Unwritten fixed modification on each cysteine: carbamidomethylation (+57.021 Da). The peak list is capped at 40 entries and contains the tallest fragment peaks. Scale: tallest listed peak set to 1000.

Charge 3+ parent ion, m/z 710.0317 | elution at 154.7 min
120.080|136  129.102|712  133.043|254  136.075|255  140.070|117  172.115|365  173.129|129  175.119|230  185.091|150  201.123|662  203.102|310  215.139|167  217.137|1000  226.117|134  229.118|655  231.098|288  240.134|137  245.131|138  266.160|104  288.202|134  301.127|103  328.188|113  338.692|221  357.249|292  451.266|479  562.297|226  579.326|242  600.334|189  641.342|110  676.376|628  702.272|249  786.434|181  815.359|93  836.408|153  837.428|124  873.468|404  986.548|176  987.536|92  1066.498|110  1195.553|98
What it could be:
#1 DLVPSLCEDLLSSVDQPLK (fairly confident, 90%)
Formula: C92H154N22O33S | Theoretical neutral mass: 2127.0769 Da | Error: -1.7 ppm | Backbone bonds with an ion: 7 of 18 | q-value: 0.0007 | From protein: F-actin-capping protein subunit beta (CAPZB, P47756) | Protein positions: 30-48 | Specificity: one end was not made by the enzyme | Order taken from the database: D1-L2, P4-L10, S13-V14, D15-Q16, P17-K19
Peak labels:
- 129.10: y1-18
- 133.04: immonium C(cam)
- 201.12: a2
- 229.12: b2
- 328.19: b3
- 357.25: y3
- 600.33: y5
- 702.27: int(PSLCED)
- 786.43: y7
- 873.47: y8
- 986.55: y9

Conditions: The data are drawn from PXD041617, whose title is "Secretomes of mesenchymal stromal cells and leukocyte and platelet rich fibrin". Sample from Homo sapiens. The proteins were cleaved with trypsin. Measured on LTQ Orbitrap Elite (HCD).